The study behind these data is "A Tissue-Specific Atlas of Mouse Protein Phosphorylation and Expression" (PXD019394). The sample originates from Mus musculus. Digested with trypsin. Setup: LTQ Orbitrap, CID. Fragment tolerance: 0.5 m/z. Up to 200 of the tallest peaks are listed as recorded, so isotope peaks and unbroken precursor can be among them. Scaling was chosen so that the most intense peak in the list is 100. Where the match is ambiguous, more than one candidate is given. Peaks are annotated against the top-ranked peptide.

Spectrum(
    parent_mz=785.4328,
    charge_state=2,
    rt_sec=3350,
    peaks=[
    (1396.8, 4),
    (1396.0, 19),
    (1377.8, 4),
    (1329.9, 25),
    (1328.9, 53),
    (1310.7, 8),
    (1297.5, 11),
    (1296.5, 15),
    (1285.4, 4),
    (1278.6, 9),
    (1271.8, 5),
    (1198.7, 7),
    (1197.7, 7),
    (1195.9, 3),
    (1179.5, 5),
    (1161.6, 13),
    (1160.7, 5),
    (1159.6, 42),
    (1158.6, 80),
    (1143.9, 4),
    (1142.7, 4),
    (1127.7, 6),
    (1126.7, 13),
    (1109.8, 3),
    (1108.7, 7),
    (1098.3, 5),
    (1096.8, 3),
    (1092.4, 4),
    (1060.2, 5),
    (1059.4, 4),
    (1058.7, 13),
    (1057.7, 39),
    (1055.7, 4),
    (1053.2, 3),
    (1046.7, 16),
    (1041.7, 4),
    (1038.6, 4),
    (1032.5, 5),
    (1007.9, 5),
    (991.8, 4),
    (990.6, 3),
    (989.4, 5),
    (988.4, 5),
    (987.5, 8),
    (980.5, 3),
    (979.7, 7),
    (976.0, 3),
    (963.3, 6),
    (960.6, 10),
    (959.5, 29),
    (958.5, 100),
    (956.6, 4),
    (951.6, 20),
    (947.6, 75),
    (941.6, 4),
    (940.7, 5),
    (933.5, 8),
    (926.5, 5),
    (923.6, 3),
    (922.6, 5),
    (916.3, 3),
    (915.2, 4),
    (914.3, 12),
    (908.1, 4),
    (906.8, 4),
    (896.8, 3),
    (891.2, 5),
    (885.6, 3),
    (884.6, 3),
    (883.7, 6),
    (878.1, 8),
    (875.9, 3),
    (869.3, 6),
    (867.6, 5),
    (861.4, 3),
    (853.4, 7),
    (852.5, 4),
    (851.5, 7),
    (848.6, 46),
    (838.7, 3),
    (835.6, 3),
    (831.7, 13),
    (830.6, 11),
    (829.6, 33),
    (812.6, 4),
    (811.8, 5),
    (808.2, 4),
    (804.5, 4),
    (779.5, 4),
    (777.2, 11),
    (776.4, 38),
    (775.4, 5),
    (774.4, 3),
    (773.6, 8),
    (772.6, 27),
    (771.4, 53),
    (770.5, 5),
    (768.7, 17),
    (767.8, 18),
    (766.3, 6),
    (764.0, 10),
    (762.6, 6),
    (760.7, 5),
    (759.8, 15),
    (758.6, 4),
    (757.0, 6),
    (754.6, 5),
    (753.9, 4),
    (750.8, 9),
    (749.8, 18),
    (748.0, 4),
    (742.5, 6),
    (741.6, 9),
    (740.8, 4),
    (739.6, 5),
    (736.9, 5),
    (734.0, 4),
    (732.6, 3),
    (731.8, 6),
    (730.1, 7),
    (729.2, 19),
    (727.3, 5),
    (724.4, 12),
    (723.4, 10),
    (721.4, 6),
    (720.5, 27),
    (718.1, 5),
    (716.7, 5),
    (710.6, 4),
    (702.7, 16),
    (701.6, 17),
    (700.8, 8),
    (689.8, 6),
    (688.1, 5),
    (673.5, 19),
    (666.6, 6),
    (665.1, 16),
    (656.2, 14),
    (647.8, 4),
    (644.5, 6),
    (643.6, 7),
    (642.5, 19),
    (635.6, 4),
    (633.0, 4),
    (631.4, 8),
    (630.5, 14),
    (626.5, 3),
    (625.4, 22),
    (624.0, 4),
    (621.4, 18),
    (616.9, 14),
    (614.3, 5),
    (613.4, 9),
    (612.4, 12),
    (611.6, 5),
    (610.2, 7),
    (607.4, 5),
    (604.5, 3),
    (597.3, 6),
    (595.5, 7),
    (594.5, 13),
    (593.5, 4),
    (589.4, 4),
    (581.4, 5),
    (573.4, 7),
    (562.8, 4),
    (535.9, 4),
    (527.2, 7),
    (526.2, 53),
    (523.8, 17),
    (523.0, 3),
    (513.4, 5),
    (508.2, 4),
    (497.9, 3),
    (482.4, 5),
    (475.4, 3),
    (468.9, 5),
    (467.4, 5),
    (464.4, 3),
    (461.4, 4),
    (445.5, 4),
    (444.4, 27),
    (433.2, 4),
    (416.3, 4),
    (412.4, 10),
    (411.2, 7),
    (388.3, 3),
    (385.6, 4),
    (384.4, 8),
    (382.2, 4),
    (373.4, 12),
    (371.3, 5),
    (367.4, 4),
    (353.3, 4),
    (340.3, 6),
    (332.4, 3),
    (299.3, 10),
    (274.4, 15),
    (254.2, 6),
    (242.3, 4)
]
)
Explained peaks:
- y2, 274.4
- y3, 373.4
- y4, 444.4
- y5, 630.5
- y6, 701.6
- y7, 829.6
- y8, 958.5
- y9, 1057.7
- y10, 1158.6
- y11, 1271.8
- y12, 1328.9
- y12^2, 665.1
- y13^2, 729.2
- b2, 242.3
- b3, 299.3
- b4, 412.4
- b5, 513.4
- b6, 612.4
- b7, 741.6
- b10, 1126.7
- b11, 1197.7
- b13, 1396.0
- y12-H2O, 1310.7
- b6-H2O, 594.5
- b7-H2O, 723.4
- b7-NH3, 724.4
- b9-H2O, 922.6
- b10-H2O, 1108.7
- precursor-H2O^2, 776.4
- y4 isotope, 445.5
- b7 isotope, 742.5
- y7 isotope, 830.6
- y8 isotope, 959.5
- y9 isotope, 1058.7
- b10 isotope, 1127.7
- y10 isotope, 1159.6
- y12 isotope, 1329.9
- b13 isotope, 1396.8
Top hit: IQGLTVEQAE(+57.02)AVVR
Probability correct: 75%
Precursor neutral mass: 1568.851 Da